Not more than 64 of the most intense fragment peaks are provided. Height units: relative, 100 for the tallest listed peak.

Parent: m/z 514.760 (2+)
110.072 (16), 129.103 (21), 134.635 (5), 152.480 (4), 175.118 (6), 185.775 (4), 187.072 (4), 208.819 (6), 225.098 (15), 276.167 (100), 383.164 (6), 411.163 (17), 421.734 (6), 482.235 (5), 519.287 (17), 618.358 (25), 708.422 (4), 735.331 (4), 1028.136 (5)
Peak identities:
* 175.118 = y1
* 276.167 = y2
* 519.287 = y4
* 618.358 = y5
* 187.072 = b2
* 411.163 = b4
* 225.098 = internal-SH
* 110.072 = Imm-H
Ranking:
* ADSHVKDTR (99%)
Chemical formula: C41H69N15O16; Calculated mass: 1027.5047 Da; Share of listed intensity explained: 74%; Protein match: Sickle tail protein homolog (KIAA1217, Q5T5P2); Position in protein: 1159-1167; Observed mass: 1027.505 Da; Order not shown by the fragments: A1-D2, S3-H4, K6-D7

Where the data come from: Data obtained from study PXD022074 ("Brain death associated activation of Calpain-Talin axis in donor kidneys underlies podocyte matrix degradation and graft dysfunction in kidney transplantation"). The sample was taken from Homo sapiens. Conditions of this sample: run type: fraction series; material: kidney cortex biopsy, pooled; fraction: gel slice 05. Peptides were generated by digestion with trypsin. The instrument in this experiment was Q Exactive HF.